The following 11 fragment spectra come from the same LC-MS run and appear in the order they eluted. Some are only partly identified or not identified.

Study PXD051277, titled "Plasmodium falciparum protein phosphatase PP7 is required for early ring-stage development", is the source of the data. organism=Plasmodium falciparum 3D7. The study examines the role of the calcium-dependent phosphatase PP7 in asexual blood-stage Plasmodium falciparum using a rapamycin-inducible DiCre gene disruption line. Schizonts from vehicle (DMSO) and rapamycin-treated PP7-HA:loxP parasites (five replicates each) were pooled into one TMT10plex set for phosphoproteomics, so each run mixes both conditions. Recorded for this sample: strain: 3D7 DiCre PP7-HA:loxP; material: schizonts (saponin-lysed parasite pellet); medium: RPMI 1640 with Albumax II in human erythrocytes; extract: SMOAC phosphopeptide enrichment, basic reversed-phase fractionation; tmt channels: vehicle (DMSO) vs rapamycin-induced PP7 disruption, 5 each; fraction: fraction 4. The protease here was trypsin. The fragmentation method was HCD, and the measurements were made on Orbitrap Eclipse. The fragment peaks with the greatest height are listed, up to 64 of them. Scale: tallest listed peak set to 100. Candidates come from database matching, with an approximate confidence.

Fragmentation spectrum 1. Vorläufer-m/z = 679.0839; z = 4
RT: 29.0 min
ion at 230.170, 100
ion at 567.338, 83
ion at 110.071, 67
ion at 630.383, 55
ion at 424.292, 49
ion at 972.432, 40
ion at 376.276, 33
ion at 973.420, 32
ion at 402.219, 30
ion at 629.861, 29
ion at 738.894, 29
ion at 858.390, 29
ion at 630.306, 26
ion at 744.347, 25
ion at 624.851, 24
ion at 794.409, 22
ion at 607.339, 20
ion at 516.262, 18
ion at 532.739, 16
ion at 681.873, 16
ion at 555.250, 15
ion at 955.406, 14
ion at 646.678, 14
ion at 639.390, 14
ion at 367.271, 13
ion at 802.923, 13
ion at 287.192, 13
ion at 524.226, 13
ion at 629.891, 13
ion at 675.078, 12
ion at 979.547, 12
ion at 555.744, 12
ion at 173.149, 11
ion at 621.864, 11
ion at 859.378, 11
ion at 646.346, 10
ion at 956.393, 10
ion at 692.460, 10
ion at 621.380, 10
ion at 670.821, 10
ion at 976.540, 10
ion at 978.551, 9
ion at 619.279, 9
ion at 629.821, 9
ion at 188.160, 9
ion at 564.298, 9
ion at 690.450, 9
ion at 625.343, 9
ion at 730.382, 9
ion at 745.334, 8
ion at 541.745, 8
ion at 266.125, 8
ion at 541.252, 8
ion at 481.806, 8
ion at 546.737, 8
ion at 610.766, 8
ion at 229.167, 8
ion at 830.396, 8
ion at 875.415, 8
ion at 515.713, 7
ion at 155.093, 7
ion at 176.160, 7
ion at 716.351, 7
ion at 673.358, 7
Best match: (tmt)-GDNNNNNHQNNN(deam)GNDNK(tmt)K(tmt) - 0.95
Molecular formula: C99[13C]12H176N35[15N]3O41
Precursor error: -3.8 ppm
Protein: Aminopeptidase N (M1AAP, O96935)
Annotated peaks: 376.276 = y1, 367.271 = y2++, 424.292 = y3++, 481.806 = y4++, 567.338 = y6++, 624.851 = y7++, 681.873 = y8++, 738.894 = y9++, 802.923 = y10++, 287.192 = b1, 402.219 = b2, 516.262 = b3, 630.306 = b4, 744.347 = b5, 858.390 = b6, 972.432 = b7, 555.250 = b8++, 619.279 = b9++, 673.358 = y8-NH3++, 730.382 = y9-NH3++, 794.409 = y10-NH3++, 955.406 = b7-NH3, 546.737 = b8-NH3++, 610.766 = b9-NH3++, 716.351 = a5, 830.396 = a6, 266.125 = internal HQ, 110.071 = imm(H), 230.170 = cleaved tag

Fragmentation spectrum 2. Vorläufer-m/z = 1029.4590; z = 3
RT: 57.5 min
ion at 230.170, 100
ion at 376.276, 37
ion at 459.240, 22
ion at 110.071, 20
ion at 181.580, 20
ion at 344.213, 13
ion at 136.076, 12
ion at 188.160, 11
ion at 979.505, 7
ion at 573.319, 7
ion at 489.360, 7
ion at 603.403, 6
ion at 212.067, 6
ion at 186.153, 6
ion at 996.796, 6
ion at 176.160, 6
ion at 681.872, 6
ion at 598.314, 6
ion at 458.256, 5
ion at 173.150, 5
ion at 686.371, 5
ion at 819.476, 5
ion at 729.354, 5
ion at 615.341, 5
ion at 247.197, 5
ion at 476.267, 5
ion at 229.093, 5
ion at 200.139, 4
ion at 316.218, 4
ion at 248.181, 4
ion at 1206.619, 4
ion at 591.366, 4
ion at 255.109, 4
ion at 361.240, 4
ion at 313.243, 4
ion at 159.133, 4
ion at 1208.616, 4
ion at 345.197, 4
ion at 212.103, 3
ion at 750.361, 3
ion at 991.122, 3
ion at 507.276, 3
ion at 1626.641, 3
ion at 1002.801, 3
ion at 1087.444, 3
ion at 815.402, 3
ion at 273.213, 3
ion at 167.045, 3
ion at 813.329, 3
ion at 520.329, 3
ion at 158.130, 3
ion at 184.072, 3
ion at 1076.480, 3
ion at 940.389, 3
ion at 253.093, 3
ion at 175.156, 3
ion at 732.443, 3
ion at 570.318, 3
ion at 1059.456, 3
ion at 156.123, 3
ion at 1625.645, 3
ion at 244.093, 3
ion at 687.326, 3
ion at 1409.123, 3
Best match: (tmt)-NDRMS(ph)C(cam)EYNEDRNIC(cam)SENLK(tmt) via the M+1 peak - 0.98
Molecular formula: C115[13C]8H200N35[15N]2O47PS3
Protein: Protein transport protein SEC16, putative (PF3D7_1119900, Q8IIG8)
Annotated peaks: 376.276 = y1, 489.360 = y2, 603.403 = y3, 732.443 = y4, 819.476 = y5, 979.505 = y6, 681.872 = y9++, 344.213 = b1, 459.240 = b2, 615.341 = b3, 598.314 = b3-NH3, 729.354 = b4-NH3, 815.402 = b5-H3PO4, 1625.645 = b11-H3PO4, 813.329 = b11-H3PO4++, 316.218 = a1, 136.076 = imm(Y), 230.170 = cleaved tag, 1626.641 = b11-H3PO4 iso1

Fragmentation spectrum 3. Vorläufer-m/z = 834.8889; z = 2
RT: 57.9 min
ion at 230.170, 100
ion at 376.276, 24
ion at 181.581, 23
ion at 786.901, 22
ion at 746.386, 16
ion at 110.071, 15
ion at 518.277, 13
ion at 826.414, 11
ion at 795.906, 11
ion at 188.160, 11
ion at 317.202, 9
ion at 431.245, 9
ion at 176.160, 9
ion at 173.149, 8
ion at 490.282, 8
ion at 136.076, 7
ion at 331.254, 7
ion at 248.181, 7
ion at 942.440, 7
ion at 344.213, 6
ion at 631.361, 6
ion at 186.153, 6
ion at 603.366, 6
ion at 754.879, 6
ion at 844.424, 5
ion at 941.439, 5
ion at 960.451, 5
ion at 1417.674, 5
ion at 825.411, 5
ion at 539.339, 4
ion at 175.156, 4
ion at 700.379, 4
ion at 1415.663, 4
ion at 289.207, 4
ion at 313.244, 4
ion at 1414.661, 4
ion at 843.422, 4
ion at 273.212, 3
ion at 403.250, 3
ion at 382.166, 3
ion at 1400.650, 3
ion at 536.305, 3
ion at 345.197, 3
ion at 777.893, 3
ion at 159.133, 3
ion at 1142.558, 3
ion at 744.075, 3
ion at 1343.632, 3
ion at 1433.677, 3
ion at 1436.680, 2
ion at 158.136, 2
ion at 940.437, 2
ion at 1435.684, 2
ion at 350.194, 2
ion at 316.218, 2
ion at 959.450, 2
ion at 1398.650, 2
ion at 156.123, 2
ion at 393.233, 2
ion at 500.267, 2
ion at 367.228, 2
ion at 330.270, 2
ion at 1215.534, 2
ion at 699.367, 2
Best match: (tmt)-SNSLN(deam)GS(ph)C(cam)YK(tmt) - 0.90
Molecular formula: C61[13C]8H112N15[15N]2O26PS
Precursor error: +0.0 ppm
Protein: Inner membrane complex protein (PF3D7_1345600, A0A5K1K8Y1)
Annotated peaks: 376.276 = y1, 539.339 = y2, 699.367 = y3, 317.202 = b1, 431.245 = b2, 518.277 = b3, 631.361 = b4, 746.386 = b5, 825.411 = y5-H3PO4, 940.437 = y6-H3PO4, 500.267 = b3-H2O, 289.207 = a1, 403.250 = a2, 490.282 = a3, 603.366 = a4, 136.076 = imm(Y), 230.170 = cleaved tag

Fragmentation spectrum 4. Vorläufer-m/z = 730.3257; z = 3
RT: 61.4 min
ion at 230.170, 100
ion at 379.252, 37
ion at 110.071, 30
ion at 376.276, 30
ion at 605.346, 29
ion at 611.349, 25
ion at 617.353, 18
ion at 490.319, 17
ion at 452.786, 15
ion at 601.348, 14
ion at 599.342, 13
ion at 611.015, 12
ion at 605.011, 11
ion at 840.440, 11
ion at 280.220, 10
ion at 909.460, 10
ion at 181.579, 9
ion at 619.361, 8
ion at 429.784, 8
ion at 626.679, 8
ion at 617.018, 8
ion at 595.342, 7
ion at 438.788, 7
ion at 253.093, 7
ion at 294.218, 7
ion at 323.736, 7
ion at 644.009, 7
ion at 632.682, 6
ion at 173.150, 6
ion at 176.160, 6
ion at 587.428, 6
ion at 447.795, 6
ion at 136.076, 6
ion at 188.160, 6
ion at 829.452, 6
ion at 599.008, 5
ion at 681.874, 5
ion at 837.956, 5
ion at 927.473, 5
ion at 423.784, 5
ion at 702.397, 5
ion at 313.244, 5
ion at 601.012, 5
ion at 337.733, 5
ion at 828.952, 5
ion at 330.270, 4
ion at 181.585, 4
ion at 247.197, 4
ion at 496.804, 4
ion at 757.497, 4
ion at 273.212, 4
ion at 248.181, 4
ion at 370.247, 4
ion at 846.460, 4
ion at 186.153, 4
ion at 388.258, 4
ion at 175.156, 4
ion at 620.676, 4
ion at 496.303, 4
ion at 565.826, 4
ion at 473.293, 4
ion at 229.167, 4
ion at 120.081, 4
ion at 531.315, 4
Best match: (tmt)-K(tmt)ST(ph)FSS(ph)S(ph)M(ox)ENK(tmt) - 0.75 / (tmt)-K(tmt)ST(ph)FS(ph)S(ph)SM(ox)ENK(tmt) - 0.10 / (tmt)-K(tmt)ST(ph)FS(ph)SS(ph)M(ox)ENK(tmt) - 0.05
The fragments leave the site open.
Protein: Phosphatidylinositol 4-phosphate 5-kinase (PIP5K, Q8I239)
Annotated peaks (first sequence): 376.276 = y1, 490.319 = y2, 619.361 = y3, 587.428 = b1, 294.218 = b1++, 337.733 = b2++, 473.293 = y2-NH3, 601.348 = y3-H2O, 702.397 = y4-CH4SO, 757.497 = b3-H3PO4, 379.252 = b3-H3PO4++, 452.786 = b4-H3PO4++, 496.303 = b5-H3PO4++, 120.081 = imm(F), 230.170 = cleaved tag, 496.804 = b5-H3PO4++ iso1

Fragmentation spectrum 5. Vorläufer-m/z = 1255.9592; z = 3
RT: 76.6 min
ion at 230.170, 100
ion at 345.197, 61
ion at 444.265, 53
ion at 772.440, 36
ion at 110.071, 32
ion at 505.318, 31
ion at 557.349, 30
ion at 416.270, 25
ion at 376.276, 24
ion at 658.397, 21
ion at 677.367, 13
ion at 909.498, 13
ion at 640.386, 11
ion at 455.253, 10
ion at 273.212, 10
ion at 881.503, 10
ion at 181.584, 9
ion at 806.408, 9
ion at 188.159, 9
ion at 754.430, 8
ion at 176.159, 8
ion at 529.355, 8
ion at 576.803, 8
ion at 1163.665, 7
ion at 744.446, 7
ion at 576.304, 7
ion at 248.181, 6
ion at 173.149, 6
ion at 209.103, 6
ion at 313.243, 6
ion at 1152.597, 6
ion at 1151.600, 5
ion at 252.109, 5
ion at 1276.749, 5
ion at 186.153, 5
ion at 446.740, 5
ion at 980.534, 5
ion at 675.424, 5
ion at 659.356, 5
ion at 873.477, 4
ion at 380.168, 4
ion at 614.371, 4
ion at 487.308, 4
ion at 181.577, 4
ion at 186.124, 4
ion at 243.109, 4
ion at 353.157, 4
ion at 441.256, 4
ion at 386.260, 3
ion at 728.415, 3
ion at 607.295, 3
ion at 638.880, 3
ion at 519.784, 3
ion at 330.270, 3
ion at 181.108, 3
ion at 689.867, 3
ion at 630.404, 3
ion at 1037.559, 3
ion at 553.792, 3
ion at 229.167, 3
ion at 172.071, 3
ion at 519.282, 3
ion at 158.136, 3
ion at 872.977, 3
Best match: (tmt)-DVITNHAGNINVNS(ph)EN(deam)GSNVEIK(tmt)EGDEK(tmt) via the M+1 peak - 0.50 / (tmt)-DVITNHAGNINVNSENGS(ph)NVEIK(tmt)EGDEK(tmt) via the M+2 peak - 0.20 / (tmt)-DVITNHAGNINVN(deam)S(ph)ENGSNVEIK(tmt)EGDEK(tmt) via the M+1 peak - 0.10 / (tmt)-DVITNHAGNINVNS(ph)ENGSN(deam)VEIK(tmt)EGDEK(tmt) via the M+1 peak - 0.05
Protein: RNA-binding protein, putative (PF3D7_1110400, Q8IIQ7)
Annotated peaks (first sequence): 376.276 = y1, 505.318 = y2, 677.367 = y4, 806.408 = y5, 1163.665 = y6, 1276.749 = y7, 638.880 = y7++, 345.197 = b1, 444.265 = b2, 557.349 = b3, 658.397 = b4, 772.440 = b5, 909.498 = b6, 455.253 = b6++, 980.534 = b7, 1037.559 = b8, 519.282 = b8++, 1151.600 = b9, 576.304 = b9++, 689.867 = b11++, 487.308 = y2-H2O, 659.356 = y4-H2O, 872.977 = y12-H2O++, 873.477 = y12-NH3++, 640.386 = b4-H2O, 754.430 = b5-H2O, 446.740 = b6-NH3++, 416.270 = a2, 529.355 = a3, 630.404 = a4, 744.446 = a5, 881.503 = a6, 172.071 = internal GN, 181.108 = internal HA-CO, 209.103 = internal HA, 243.109 = internal AGN, 252.109 = internal NH, 353.157 = internal TNH, 380.168 = internal NHAG, 110.071 = imm(H), 230.170 = cleaved tag, 519.784 = b8++ iso1, 576.803 = b9++ iso1, 1152.597 = b9 iso1

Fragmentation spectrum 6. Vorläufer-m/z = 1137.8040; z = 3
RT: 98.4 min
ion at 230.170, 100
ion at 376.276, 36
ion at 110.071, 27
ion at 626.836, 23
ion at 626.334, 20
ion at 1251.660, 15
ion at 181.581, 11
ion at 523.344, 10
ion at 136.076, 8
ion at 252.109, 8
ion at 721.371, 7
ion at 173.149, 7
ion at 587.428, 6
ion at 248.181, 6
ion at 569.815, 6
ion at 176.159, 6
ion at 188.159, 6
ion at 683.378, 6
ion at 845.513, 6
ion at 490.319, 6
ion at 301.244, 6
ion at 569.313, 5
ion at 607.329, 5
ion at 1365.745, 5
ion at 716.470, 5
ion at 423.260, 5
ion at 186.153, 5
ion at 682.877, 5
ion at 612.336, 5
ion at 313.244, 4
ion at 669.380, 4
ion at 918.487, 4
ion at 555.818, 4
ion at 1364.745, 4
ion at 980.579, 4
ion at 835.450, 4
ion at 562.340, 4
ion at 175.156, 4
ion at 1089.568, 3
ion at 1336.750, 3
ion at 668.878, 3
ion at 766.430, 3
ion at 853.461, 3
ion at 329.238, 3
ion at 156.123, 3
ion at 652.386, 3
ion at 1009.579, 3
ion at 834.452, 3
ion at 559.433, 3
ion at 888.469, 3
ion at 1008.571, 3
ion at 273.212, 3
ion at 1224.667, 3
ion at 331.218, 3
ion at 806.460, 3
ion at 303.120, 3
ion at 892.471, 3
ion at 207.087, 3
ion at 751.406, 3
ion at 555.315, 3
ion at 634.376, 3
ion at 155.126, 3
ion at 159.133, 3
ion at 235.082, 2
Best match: (tmt)-K(tmt)EEYENIHNS(ph)S(ph)NS(ph)T(ph)M(ox)SNEFK(tmt) - 0.55 / (tmt)-K(tmt)EEYENIHNS(ph)S(ph)NS(ph)TM(ox)S(ph)NEFK(tmt) - 0.10 / (tmt)-K(tmt)EEYENIHNSS(ph)NS(ph)T(ph)M(ox)S(ph)NEFK(tmt) - 0.10 / (tmt)-K(tmt)EEYENIHNS(ph)SNS(ph)T(ph)M(ox)S(ph)NEFK(tmt) - 0.10
The fragments leave the site open.
Protein: Multidrug resistance-associated protein 1 (PF3D7_0112200, Q9U0N4)
Annotated peaks (first sequence): 376.276 = y1, 523.344 = y2, 652.386 = y3, 766.430 = y4, 853.461 = y5, 587.428 = b1, 716.470 = b2, 845.513 = b3, 423.260 = b3++, 1008.571 = b4, 569.313 = b5++, 1251.660 = b6, 626.334 = b6++, 1364.745 = b7, 682.877 = b7++, 751.406 = b8++, 634.376 = y3-H2O, 835.450 = y5-H2O, 559.433 = a1, 980.579 = a4, 1336.750 = a7, 110.071 = imm(H), 136.076 = imm(Y), 230.170 = cleaved tag, 569.815 = b5++ iso1, 626.836 = b6++ iso1, 683.378 = b7++ iso1, 1009.579 = b4 iso1, 1365.745 = b7 iso1

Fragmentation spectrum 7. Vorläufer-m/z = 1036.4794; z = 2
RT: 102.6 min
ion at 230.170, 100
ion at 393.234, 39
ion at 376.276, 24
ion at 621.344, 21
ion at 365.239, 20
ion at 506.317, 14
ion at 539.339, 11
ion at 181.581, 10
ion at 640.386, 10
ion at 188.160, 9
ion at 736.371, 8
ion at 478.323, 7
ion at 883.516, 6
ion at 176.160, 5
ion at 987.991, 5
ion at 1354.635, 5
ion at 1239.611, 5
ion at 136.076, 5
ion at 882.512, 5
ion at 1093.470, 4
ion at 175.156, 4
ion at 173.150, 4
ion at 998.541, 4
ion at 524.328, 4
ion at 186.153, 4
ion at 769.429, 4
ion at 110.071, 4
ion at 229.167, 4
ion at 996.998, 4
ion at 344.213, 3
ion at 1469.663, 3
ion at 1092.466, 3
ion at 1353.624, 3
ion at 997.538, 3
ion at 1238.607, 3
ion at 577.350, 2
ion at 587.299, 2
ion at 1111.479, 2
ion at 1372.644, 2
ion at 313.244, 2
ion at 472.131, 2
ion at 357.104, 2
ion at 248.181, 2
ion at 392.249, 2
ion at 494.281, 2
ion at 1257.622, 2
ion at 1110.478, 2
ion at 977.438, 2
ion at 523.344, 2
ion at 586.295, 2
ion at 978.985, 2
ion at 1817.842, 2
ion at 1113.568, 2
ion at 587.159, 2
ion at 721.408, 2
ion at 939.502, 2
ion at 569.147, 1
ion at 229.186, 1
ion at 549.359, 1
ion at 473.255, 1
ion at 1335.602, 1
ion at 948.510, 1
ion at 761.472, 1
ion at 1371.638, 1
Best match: (tmt)-YINDGS(ph)DDLETYK(tmt) via the M+1 peak - 0.85
Molecular formula: C82[13C]8H138N17[15N]2O34P
Protein: Uncharacterized protein (PF3D7_0822900, Q8IB63)
Annotated peaks: 376.276 = y1, 539.339 = y2, 640.386 = y3, 769.429 = y4, 882.512 = y5, 997.538 = y6, 393.234 = b1, 506.317 = b2, 1238.607 = y9-H3PO4, 365.239 = a1, 478.323 = a2, 136.076 = imm(Y), 230.170 = cleaved tag, 883.516 = y5 iso1, 998.541 = y6 iso1, 1239.611 = y9-H3PO4 iso1

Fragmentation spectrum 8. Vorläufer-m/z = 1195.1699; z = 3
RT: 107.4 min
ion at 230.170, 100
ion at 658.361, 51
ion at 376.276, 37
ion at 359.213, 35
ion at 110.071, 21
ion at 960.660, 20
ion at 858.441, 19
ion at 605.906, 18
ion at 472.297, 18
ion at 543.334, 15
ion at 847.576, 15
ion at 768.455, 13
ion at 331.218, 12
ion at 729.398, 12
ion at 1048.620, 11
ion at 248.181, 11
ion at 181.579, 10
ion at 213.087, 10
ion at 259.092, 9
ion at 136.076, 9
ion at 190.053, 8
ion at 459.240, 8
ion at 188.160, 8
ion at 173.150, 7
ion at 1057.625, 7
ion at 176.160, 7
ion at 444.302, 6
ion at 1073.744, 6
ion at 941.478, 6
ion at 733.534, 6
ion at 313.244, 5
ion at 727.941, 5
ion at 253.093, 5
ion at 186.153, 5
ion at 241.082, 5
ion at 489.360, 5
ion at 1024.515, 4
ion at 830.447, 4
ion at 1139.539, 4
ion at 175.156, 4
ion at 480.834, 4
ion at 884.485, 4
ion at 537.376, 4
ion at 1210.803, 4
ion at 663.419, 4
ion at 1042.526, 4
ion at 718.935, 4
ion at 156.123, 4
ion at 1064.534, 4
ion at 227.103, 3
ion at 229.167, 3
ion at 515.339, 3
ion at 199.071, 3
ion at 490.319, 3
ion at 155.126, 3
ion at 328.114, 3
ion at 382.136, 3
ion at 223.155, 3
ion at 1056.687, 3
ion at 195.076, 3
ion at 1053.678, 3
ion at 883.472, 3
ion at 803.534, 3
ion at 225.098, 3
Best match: (tmt)-ELADAET(ph)TDT(ph)S(ph)DS(ph)EDEDHIINK(tmt)K(tmt) - 0.50 / (tmt)-ELADAETT(ph)DT(ph)S(ph)DS(ph)EDEDHIINK(tmt)K(tmt) - 0.35 / (tmt)-ELADAET(ph)T(ph)DTS(ph)DS(ph)EDEDHIINK(tmt)K(tmt) - 0.05 / (tmt)-ELADAET(ph)T(ph)DT(ph)SDS(ph)EDEDHIINK(tmt)K(tmt) - 0.05
The fragments leave the site open.
Protein: Sporozoite and liver stage tryptophan-rich protein, putative (PF3D7_0830500, Q8IBD1)
Annotated peaks (first sequence): 376.276 = y1, 733.534 = y2, 847.576 = y3, 960.660 = y4, 480.834 = y4++, 1073.744 = y5, 537.376 = y5++, 1210.803 = y6, 605.906 = y6++, 663.419 = y7++, 727.941 = y8++, 359.213 = b1, 472.297 = b2, 543.334 = b3, 658.361 = b4, 729.398 = b5, 858.441 = b6, 718.935 = y8-H2O++, 884.485 = y11-H3PO4++, 941.478 = b7-H3PO4, 1042.526 = b8-H3PO4, 331.218 = a1, 444.302 = a2, 515.339 = a3, 830.447 = a6, 225.098 = internal DH-CO, 253.093 = internal DH, 382.136 = internal EDH, 110.071 = imm(H), 230.170 = cleaved tag

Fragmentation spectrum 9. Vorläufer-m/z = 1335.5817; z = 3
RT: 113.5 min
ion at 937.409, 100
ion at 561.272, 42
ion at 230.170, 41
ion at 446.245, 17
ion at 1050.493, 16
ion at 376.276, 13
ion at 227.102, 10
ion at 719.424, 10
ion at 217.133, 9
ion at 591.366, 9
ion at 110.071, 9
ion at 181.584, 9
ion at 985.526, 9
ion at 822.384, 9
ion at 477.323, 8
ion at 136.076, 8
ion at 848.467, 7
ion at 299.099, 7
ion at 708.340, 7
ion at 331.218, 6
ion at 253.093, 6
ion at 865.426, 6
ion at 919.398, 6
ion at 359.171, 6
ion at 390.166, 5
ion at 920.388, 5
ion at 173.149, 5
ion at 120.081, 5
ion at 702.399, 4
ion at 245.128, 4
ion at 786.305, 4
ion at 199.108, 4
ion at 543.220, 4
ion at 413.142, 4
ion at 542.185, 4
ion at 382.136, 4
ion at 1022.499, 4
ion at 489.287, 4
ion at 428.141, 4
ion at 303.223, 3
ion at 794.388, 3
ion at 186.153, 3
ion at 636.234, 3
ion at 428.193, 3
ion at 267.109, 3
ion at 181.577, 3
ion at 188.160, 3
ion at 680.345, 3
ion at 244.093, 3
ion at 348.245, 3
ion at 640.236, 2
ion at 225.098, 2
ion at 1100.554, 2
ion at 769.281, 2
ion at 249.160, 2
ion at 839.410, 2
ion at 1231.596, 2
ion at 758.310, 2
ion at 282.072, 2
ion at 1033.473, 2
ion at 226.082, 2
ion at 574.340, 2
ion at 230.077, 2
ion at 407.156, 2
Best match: (tmt)-TDDFNDIPFNSDNEYISS(ph)PEYMDHEQNTK(tmt) via the M+1 peak - 0.40 / (tmt)-TDDFNDIPFNSDNEYIS(ph)SPEYMDHEQNTK(tmt) via the M+1 peak - 0.20 / (tmt)-TDDFNDIPFNS(ph)DNEYISSPEYMDHEQNTK(tmt) via the M+1 peak - 0.15 / (tmt)-TDDFNDIPFNSDNEY(ph)ISSPEYMDHEQNTK(tmt) via the M+1 peak - 0.10
The fragments leave the site open.
Protein: Uncharacterized protein (PF3D7_1343100, Q8IDQ8)
Annotated peaks (first sequence): 376.276 = y1, 477.323 = y2, 591.366 = y3, 719.424 = y4, 848.467 = y5, 985.526 = y6, 1100.554 = y7, 1231.596 = y8, 331.218 = b1, 446.245 = b2, 561.272 = b3, 708.340 = b4, 822.384 = b5, 937.409 = b6, 1050.493 = b7, 574.340 = y3-NH3, 702.399 = y4-NH3, 919.398 = b6-H2O, 920.388 = b6-NH3, 1033.473 = b7-NH3, 303.223 = a1, 680.345 = a4, 794.388 = a5, 1022.499 = a7, 199.108 = internal PE-CO, 217.133 = internal PF-CO, 225.098 = internal DH-CO, 226.082 = internal NE-H2O, 227.102 = internal PE, 230.077 = internal ND, 244.093 = internal NE, 245.128 = internal PF, 253.093 = internal DH, 267.109 = internal HE, 359.171 = internal PFN, 382.136 = internal DHE, 390.166 = internal PEY, 407.156 = internal NEY, 636.234 = internal PEYMD, 110.071 = imm(H), 120.081 = imm(F), 136.076 = imm(Y), 230.170 = cleaved tag

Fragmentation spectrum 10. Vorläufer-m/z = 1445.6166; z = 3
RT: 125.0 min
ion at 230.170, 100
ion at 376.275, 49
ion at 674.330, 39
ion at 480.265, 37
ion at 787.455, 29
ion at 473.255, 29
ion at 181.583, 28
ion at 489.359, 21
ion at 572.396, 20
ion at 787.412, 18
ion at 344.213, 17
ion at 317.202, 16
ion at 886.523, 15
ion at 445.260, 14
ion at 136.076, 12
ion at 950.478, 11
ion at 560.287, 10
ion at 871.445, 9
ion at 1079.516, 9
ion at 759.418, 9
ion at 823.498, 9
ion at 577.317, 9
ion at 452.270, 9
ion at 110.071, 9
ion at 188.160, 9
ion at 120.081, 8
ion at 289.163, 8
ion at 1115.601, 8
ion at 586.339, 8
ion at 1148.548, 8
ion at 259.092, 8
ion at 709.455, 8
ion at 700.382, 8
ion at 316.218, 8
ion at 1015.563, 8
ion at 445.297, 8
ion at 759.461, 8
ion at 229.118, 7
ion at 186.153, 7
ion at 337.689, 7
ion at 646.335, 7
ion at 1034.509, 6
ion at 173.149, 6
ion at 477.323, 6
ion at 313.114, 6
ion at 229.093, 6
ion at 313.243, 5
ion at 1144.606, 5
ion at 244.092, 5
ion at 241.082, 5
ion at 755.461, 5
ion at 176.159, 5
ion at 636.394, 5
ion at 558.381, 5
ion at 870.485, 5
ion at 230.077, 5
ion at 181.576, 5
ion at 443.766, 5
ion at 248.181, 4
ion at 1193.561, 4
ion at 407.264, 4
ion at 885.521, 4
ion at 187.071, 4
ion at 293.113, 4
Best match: (tmt)-NESNIYENTDNTLS(ph)GIS(ph)NEGEEYIY(ph)ENHM(ox)LK(tmt) - 0.05 / (tmt)-NESNIYENT(ph)DNTLS(ph)GISNEGEEYIY(ph)ENHM(ox)LK(tmt) - 0.05 / (tmt)-NESNIYENTDNTLS(ph)GISNEGEEY(ph)IY(ph)ENHM(ox)LK(tmt) - 0.05 / (tmt)-NESNIYENT(ph)DNTLSGISNEGEEY(ph)IY(ph)ENHM(ox)LK(tmt) - 0.05
The fragments leave the site open.
Annotated peaks (first sequence): 376.275 = y1, 489.359 = y2, 636.394 = y3, 344.213 = b1, 473.255 = b2, 560.287 = b3, 674.330 = b4, 787.412 = b5, 950.478 = b6, 1079.516 = b7, 1193.561 = b8, 572.396 = y3-CH4SO, 709.455 = y4-CH4SO, 823.498 = y5-CH4SO, 316.218 = a1, 445.260 = a2, 646.335 = a4, 759.418 = a5, 110.071 = imm(H), 136.076 = imm(Y), 230.170 = cleaved tag

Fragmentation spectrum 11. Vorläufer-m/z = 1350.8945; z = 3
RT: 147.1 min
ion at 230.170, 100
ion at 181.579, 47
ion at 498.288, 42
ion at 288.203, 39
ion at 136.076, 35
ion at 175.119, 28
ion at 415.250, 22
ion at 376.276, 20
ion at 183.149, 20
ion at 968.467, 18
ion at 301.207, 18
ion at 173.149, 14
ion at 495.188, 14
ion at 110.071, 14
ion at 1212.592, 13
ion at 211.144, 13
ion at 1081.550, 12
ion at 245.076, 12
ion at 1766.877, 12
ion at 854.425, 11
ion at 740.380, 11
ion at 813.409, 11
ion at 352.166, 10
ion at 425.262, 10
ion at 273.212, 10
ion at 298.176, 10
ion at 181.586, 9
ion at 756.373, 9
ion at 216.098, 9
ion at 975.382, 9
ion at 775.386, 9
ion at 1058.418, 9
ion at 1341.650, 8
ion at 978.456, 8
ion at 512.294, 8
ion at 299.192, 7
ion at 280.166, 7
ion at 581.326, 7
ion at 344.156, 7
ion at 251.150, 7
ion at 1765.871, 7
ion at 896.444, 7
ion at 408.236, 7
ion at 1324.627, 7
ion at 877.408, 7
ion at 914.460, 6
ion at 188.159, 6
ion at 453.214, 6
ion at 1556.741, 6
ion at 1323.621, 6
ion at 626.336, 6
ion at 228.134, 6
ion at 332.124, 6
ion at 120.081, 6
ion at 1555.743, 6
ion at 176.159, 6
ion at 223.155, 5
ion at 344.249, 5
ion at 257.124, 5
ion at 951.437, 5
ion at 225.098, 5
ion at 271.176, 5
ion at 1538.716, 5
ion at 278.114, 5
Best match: (tmt)-ANT(ph)M(ox)S(ph)YTYS(ph)FDELNYPLSQQMLNNNNSHLR - 0.15 / (tmt)-ANT(ph)M(ox)S(ph)YT(ph)YSFDELNYPLSQQMLNNNNSHLR - 0.15 / (tmt)-ANT(ph)M(ox)S(ph)YTY(ph)SFDELNYPLSQQMLNNNNSHLR - 0.10 / (tmt)-ANT(ph)M(ox)SY(ph)TYS(ph)FDELNYPLSQQMLNNNNSHLR - 0.10
The fragments leave the site open.
Annotated peaks (first sequence): 175.119 = y1, 288.203 = y2, 425.262 = y3, 512.294 = y4, 626.336 = y5, 740.380 = y6, 854.425 = y7, 968.467 = y8, 1081.550 = y9, 1212.592 = y10, 1555.743 = y13, 1765.871 = y15, 301.207 = b1, 415.250 = b2, 271.176 = y2-NH3, 408.236 = y3-NH3, 951.437 = y8-NH3, 1323.621 = y11-NH3, 1538.716 = y13-NH3, 498.288 = b3-H3PO4, 975.382 = b6-H3PO4, 273.212 = a1, 183.149 = internal PL-CO, 211.144 = internal PL, 216.098 = internal SQ, 223.155 = internal HL-CO, 225.098 = internal SH, 228.134 = internal LN, 245.076 = internal DE, 251.150 = internal HL, 257.124 = internal QQ, 278.114 = internal NY, 280.166 = internal PLS-H2O, 298.176 = internal PLS, 344.156 = internal SQQ, 110.071 = imm(H), 120.081 = imm(F), 136.076 = imm(Y), 230.170 = cleaved tag, 1324.627 = y11-NH3 iso1, 1556.741 = y13 iso1, 1766.877 = y15 iso1